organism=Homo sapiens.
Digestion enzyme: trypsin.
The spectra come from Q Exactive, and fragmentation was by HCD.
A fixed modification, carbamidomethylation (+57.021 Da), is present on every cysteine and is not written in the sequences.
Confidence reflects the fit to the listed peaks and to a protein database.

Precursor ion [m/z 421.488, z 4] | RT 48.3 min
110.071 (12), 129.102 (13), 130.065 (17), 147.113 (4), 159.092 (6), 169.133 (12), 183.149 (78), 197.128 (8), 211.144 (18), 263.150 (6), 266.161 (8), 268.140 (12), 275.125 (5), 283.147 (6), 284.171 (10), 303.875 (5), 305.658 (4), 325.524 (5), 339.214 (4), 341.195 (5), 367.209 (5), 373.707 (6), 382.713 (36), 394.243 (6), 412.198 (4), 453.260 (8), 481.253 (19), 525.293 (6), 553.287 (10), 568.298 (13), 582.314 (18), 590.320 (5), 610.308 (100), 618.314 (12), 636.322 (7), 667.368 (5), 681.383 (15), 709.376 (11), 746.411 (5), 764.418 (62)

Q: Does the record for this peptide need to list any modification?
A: Yes, it has cyclisation to pyroglutamate on the N-terminus.

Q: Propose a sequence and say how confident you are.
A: [-17.0265]-QRVWGVPIPVFHHK (very strong)

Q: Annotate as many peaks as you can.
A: 110.071 (immonium H), 129.102 (y1-H2O), 147.113 (y1), 159.092 (immonium W), 169.133 (int(VP-CO)), 183.149 (int(PI-CO)), 197.128 (int(VP)), 211.144 (int(PI)), 266.161 (y2-H2O), 268.140 (b2), 275.125 (int(HH)), 284.171 (y2), 305.658 (b5++), 325.524 (y8+++), 339.214 (a3), 367.209 (b3), 382.713 (y6++), 481.253 (int(PVFH)), 525.293 (a4), 553.287 (b4), 568.298 (y4), 582.314 (a5), 610.308 (b5), 618.314 (int(PVFHH)), 667.368 (y5), 681.383 (a6), 709.376 (b6), 764.418 (y6)

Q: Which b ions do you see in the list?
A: b2, b3, b4, b5 and b6.

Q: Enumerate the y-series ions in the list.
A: y1, y2, y4, y5, y6 and y8.

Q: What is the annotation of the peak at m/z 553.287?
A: mz=553.287; ion=b4; description=the first 4 residues (QRVW), charge 1+

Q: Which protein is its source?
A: Isoleucine--tRNA ligase, mitochondrial (IARS2, Q9NSE4), residues 525 to 538.